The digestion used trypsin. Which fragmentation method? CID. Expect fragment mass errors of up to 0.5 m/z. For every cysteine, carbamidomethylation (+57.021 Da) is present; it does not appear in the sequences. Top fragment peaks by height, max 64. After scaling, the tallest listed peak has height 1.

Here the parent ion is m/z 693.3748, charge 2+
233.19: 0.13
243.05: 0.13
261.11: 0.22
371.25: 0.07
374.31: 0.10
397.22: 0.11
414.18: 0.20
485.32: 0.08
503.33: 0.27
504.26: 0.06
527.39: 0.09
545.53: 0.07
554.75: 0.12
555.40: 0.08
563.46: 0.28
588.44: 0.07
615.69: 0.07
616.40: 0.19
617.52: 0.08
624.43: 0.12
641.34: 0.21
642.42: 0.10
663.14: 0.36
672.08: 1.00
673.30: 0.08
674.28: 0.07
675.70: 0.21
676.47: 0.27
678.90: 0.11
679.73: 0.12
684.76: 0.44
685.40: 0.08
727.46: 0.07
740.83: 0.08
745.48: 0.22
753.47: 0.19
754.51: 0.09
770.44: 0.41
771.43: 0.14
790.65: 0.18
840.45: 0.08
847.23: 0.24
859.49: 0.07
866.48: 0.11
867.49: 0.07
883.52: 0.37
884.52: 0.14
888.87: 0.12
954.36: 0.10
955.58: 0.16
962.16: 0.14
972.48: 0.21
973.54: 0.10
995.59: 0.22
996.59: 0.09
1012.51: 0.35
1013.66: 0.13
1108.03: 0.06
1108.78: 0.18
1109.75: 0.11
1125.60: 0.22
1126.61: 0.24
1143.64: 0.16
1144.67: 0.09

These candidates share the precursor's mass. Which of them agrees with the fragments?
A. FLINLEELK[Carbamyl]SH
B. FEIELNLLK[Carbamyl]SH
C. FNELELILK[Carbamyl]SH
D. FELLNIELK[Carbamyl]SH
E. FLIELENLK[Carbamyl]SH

Answer: E

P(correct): 90%
Identified fragments: 233.19 [a2] | 243.05 [y2] | 261.11 [b2] | 374.31 [b3] | 397.22 [y3-NH3] | 414.18 [y3] | 485.32 [b4-H2O] | 503.33 [b4] | 504.26 [b4 isotope] | 527.39 [y4] | 563.46 [y9^2 or b9-H2O^2] | 588.44 [a5] | 616.40 [b5] | 617.52 [b5 isotope] | 641.34 [y5] | 642.42 [y5 isotope] | 684.76 [parent-H2O^2] | 727.46 [b6-H2O] | 745.48 [b6] | 770.44 [y6] | 771.43 [y6 isotope] | 859.49 [b7] | 866.48 [y7-NH3] | 867.49 [y7-NH3 isotope] | 883.52 [y7] | 884.52 [y7 isotope] | 955.58 [b8-NH3] | 972.48 [b8] | 973.54 [b8 isotope] | 1012.51 [y8] | 1013.66 [y8 isotope] | 1125.60 [y9] | 1126.61 [b9-NH3] | 1143.64 [b9] | 1144.67 [b9 isotope]